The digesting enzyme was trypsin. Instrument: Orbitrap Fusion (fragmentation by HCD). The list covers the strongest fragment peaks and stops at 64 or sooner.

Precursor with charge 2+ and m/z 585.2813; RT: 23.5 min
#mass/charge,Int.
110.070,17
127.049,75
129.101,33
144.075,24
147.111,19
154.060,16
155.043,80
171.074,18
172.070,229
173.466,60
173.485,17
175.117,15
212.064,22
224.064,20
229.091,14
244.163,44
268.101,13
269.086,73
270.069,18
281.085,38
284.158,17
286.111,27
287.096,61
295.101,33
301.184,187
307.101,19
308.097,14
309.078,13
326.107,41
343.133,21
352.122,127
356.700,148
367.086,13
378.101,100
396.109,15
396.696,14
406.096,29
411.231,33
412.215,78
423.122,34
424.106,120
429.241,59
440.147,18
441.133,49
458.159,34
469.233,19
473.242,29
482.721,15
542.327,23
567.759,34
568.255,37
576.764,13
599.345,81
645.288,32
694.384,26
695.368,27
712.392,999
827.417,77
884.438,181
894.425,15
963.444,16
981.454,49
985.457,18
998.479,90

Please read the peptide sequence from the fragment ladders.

Since the precursor at m/z 585.2813 has charge 2+, its neutral mass is 1168.548 Da.

From a start of water plus a proton (19.018), the y ions read from the C-terminal end:
y1 147.111: +128.093 = K
y2 244.163: +97.052 = P
y3 301.184: +57.021 = G
y4 429.241: +128.057 = Q
y5 542.327: +113.086 = L/I
y6 599.345: +57.018 = G
y7 712.392: +113.047 = P(+15.99)
y8 827.417: +115.025 = D
y9 884.438: +57.021 = G
y10 998.479: +114.041 = N
MH+ exceeds the last y ion by 171.08, corresponding to a gap, perhaps G + N

The b ions, taken from the N-terminus, build up from a proton (1.007):
b2 172.070: +171.063 = a gap, perhaps G + N
b3 286.111: +114.041 = N
b4 343.133: +57.022 = G
b5 458.159: +115.026 = D

Reading, N- to C-terminus: [171.063]NGDP(+15.99)GLQGPK (unresolved stretches are given as masses). Mass does not tell L from I, so L stands for either.

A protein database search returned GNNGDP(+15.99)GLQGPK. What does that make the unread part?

GN accounts for the 171.063 gap (calc. 171.064).
Whole peptide: calculated 1168.547 Da, measured 1168.548.

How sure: fairly high
Matched peaks: {"129.101": "y1-H2O", "144.075": "a2", "147.111": "y1", "154.060": "b2-H2O", "155.043": "b2-NH3", "171.074": "int P(+15.99)G", "172.070": "b2", "229.091": "int NN", "244.163": "y2", "268.101": "b3-H2O", "269.086": "b3-NH3", "284.158": "y3-NH3", "286.111": "b3", "287.096": "int NGD", "301.184": "y3", "326.107": "b4-NH3", "343.133": "b4", "356.700": "y7++", "411.231": "y4-H2O", "412.215": "y4-NH3", "429.241": "y4", "440.147": "b5-H2O", "441.133": "b5-NH3", "458.159": "b5", "469.233": "int P(+15.99)GLQG", "542.327": "y5", "576.764": "prec-NH3++", "599.345": "y6", "695.368": "y7-NH3", "712.392": "y7", "827.417": "y8", "884.438": "y9", "981.454": "y10-NH3", "998.479": "y10"}